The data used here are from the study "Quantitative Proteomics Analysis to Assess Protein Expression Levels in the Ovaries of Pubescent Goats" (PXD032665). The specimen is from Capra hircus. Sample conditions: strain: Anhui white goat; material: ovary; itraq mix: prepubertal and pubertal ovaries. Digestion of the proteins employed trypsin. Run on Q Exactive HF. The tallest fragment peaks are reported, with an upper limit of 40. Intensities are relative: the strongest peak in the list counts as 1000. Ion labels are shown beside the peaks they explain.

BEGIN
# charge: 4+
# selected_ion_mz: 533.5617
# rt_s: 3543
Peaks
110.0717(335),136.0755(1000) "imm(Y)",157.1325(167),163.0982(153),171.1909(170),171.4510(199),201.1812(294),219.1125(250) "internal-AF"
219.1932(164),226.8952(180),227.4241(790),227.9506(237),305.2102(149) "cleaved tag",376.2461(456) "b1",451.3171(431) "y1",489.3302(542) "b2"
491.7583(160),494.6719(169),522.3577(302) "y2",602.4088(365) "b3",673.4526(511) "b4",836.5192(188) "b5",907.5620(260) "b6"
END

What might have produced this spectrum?
(itraq8)-ALLAYAFALAGDQAK(itraq8) [99%]

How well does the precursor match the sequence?
The expected m/z is 533.5647, making the error -5.7 ppm.